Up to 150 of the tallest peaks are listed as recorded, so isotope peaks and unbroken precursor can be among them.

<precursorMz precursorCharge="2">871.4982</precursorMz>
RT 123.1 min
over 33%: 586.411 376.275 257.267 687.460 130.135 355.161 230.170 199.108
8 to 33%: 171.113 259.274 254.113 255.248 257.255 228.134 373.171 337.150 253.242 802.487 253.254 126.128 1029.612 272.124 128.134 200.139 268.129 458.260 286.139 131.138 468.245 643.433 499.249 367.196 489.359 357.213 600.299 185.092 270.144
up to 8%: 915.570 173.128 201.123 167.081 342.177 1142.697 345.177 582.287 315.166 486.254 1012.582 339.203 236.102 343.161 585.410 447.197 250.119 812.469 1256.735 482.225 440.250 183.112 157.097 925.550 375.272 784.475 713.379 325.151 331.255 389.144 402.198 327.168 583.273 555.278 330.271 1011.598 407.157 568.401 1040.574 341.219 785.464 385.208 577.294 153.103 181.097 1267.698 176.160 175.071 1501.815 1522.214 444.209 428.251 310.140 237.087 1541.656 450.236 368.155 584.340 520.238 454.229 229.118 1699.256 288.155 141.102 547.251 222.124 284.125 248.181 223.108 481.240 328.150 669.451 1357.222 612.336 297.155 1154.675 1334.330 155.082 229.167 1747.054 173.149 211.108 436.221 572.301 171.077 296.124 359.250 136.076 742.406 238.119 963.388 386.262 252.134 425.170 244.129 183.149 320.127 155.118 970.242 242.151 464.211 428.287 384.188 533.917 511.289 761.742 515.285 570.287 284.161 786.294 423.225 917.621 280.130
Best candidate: TPSSININLDTPIK(tmt) (0.99)
Modifications: a TMT 6/10/11-plex tag on K14
Formula: C74[13C]4H133N18[15N]O25
Precursor error: -0.3 ppm
Bond coverage: 12 of 13
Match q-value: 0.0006
Stretches of unproven order: T1-P2
What each peak is:
126.128: tag reporter
128.134: tag reporter
130.135: tag reporter
131.138: tag reporter
157.097: int. PS-CO
167.081: int. PS-H2O
171.113: a_2
173.128: int. SI-CO
175.071: int. SS
181.097: b_2-H2O
183.112: int. SI-H2O
185.092: int. PS
199.108: b_2
200.139: int. IN-CO
201.123: int. SI
228.134: int. IN
229.118: int. LD
230.170: whole tag
254.113: int. PSS-H2O
268.129: b_3-H2O
270.144: int. SSI-H2O
272.124: int. PSS
286.139: b_3
288.155: int. SSI
297.155: int. SIN-H2O
315.166: int. SIN
341.219: int. INI
342.177: int. NIN
343.161: int. NLD
345.177: a_4
355.161: b_4-H2O
359.250: y_1-NH3
373.171: b_4
376.275: y_1
385.208: int. PSSI
402.198: int. SSIN
428.251: int. SINI
444.209: int. NLDT
458.260: a_5
468.245: b_5-H2O
486.254: b_5
489.359: y_2
499.249: int. PSSIN
568.401: y_3-H2O
572.301: a_6
582.287: b_6-H2O
583.273: b_6-NH3
586.411: y_3
600.299: b_6
612.336: int. PSSINI
669.451: y_4-H2O
687.460: y_4
713.379: b_7
784.475: y_5-H2O
785.464: y_5-NH3
802.487: y_5
915.570: y_6
1011.598: y_7-H2O
1012.582: y_7-NH3
1029.612: y_7
1142.697: y_8
1256.735: y_9

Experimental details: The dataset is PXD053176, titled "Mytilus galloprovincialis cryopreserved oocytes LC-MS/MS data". Biological source: Mytilus galloprovincialis. The sample: material: oocytes; multiplexed conditions: seawater control, DMSO 1.5 M, ethylene glycol 1.5 M, each cryoprotectant with flash freezing or monitored slow freezing; fraction: 3. The sample was digested using trypsin. Data were collected on LTQ Orbitrap Elite.